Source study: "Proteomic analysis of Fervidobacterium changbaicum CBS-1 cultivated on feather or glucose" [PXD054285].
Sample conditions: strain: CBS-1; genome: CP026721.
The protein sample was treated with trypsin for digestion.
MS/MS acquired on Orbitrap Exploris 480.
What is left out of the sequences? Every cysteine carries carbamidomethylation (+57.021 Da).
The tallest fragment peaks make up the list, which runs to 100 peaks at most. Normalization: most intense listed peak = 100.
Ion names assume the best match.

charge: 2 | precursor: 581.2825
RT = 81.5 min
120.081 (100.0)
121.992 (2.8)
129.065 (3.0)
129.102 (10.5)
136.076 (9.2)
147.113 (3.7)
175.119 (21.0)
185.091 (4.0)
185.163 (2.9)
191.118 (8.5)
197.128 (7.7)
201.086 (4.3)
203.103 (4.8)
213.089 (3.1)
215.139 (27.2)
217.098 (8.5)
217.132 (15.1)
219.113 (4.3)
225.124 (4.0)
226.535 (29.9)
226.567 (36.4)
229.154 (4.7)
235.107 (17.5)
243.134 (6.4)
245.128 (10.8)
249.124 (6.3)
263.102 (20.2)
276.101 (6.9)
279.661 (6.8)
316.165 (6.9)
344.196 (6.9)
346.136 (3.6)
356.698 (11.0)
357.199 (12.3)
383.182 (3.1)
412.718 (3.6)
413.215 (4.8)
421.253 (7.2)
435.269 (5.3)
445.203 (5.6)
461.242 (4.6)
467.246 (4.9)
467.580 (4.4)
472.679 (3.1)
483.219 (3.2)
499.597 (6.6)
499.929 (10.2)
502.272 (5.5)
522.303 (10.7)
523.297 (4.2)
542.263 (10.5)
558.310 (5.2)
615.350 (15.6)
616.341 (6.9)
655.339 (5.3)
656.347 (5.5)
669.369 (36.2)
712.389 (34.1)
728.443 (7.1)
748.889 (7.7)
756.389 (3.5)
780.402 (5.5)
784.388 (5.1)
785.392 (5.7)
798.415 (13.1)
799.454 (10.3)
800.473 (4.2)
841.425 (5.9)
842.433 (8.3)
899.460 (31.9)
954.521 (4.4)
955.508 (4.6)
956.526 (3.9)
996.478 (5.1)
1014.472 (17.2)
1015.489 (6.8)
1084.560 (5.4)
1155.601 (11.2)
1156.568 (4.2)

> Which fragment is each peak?
y(1) +R at 175.119, y(3) +FI at 435.269, y(4) +S at 522.303, y(5) +F at 669.369, y(6) +E at 798.415, y(7) +T at 899.460, b(2) +FD at 263.102, y(6)-H2O at 780.402, y(8)-H2O at 996.478, b(3)-H2O at 346.136, a(2) at 235.107, imm. F at 120.081

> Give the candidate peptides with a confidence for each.
FDTEFSFIR
P(correct): 0.99
Other contenders: none in contention
Another precursor seems to contribute: ELPPFAELEPGHFVR/3 at m/z 579.97, with b(2) at 243.134, y(3) at 421.253, y(4) at 558.310, b(6) at 655.339, y(6) at 712.389, b(7) at 784.388, y(7) at 841.425